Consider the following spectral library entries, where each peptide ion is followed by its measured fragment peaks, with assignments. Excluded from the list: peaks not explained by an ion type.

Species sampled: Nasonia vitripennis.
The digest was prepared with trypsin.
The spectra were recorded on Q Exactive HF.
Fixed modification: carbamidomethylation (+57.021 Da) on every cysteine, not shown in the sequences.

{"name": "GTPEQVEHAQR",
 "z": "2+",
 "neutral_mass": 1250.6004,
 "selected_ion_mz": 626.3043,
 "peak_list": [[101.071, 0.087, "Q immonium"], [131.082, 0.056, "a2"], [159.076, 0.051, "b2"], [175.119, 0.167, "y1"], [199.108, 0.101, "TP internal"], [227.103, 0.147, "PE internal"], [303.177, 0.048, "y2"], [355.161, 0.180, "PEQ internal"], [374.215, 0.081, "y3"], [425.713, 0.070, "y7-NH3^2+"], [434.225, 0.055, "y7^2+"], [511.273, 0.144, "y4"], [538.761, 0.094, "y9-NH3^2+"], [547.272, 1.000, "y9^2+"], [640.315, 0.251, "y5"], [739.385, 0.219, "y6"], [850.418, 0.053, "y7-NH3"], [867.439, 0.219, "y7"], [996.483, 0.137, "y8"], [1093.540, 0.122, "y9"]]}
Conf.: 90%

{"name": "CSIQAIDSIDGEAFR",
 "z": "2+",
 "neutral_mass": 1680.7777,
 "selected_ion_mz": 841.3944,
 "peak_list": [[120.081, 0.357, "F immonium"], [133.042, 0.078, "a1"], [175.118, 0.323, "y1"], [201.123, 0.092, "SI internal"], [220.075, 0.081, "a2"], [230.058, 0.235, "b2-H2O"], [248.068, 0.423, "b2"], [343.141, 0.580, "b3-H2O"], [361.152, 0.256, "b3"], [393.222, 0.081, "y3"], [489.210, 0.081, "b4"], [543.226, 0.083, "b5-NH3"], [560.245, 0.273, "b5"], [579.285, 0.494, "y5"], [694.313, 0.233, "y6"], [807.397, 0.083, "y7"], [894.422, 0.447, "y8"], [1009.455, 1.000, "y9"], [1122.539, 0.669, "y10"], [1193.578, 0.927, "y11"], [1303.633, 0.075, "y12-H2O"], [1304.603, 0.286, "y12-NH3"], [1321.637, 0.380, "y12"]]}
Conf.: 99%

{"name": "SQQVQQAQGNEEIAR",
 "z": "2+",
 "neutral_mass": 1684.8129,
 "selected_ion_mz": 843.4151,
 "peak_list": [[175.119, 0.178, "y1"], [200.139, 0.130, "QV-CO internal"], [216.098, 0.605, "b2"], [228.134, 0.179, "QV internal"], [246.156, 0.253, "y2"], [257.124, 0.116, "QQ internal"], [327.129, 0.158, "b3-NH3"], [344.156, 0.953, "b3"], [356.193, 0.151, "QQV internal"], [359.240, 0.127, "y3"], [426.198, 0.082, "b4-NH3"], [443.224, 0.405, "b4"], [488.283, 0.138, "y4"], [571.282, 0.094, "b5"], [617.328, 0.094, "y5"], [726.862, 0.147, "y13-H2O^2+"], [731.368, 0.093, "y6"], [770.379, 0.123, "b7"], [788.389, 0.729, "y7"], [898.438, 0.084, "b8"], [899.427, 0.185, "y8-NH3"], [916.447, 0.535, "y8"], [987.485, 0.908, "y9"], [1098.517, 0.197, "y10-NH3"], [1115.544, 0.678, "y10"], [1225.581, 0.087, "y11-H2O"], [1226.576, 0.303, "y11-NH3"], [1243.601, 1.000, "y11"], [1342.668, 0.417, "y12"], [1470.724, 0.117, "y13"]]}
Conf.: 99%